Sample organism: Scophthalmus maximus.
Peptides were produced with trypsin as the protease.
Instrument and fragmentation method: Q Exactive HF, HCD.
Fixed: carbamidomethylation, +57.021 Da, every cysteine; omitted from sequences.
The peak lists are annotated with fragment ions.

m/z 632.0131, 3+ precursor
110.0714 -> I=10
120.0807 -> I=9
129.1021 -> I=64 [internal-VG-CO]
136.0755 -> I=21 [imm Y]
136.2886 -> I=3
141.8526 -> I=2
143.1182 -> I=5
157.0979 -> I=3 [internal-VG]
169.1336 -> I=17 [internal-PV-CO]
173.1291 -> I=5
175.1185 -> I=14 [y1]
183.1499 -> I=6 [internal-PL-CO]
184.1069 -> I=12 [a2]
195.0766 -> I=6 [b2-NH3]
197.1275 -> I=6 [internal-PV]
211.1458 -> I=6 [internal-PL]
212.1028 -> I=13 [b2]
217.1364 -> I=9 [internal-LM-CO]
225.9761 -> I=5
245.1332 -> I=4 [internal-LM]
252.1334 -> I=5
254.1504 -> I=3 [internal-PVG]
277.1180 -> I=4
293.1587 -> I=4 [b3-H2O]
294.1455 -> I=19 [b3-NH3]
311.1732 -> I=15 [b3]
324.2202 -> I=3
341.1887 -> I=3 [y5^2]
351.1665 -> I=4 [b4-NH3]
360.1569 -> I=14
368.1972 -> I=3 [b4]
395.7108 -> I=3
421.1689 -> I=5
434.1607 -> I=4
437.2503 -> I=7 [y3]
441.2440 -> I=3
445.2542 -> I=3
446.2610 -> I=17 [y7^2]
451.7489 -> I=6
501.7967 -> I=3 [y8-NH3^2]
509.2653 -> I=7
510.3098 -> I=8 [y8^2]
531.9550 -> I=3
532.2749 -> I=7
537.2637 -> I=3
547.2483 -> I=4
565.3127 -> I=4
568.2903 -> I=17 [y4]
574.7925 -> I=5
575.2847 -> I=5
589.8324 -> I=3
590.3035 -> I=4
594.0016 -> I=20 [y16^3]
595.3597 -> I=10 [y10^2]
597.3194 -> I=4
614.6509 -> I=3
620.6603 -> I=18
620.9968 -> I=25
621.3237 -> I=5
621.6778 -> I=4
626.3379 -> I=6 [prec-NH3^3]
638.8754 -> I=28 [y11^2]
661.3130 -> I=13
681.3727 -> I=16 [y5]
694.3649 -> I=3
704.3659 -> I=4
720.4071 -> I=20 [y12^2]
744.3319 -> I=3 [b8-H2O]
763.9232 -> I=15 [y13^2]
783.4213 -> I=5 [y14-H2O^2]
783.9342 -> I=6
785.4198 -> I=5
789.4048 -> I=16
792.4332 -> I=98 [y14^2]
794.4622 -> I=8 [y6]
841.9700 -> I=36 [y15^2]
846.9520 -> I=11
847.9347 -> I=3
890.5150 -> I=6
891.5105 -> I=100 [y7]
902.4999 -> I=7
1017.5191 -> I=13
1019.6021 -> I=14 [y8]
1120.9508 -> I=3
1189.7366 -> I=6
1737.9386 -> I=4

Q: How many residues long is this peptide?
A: It has 17 residues.

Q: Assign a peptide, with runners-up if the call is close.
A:
1. NPVGSYSGIKPLLMVYR (confidence 99%)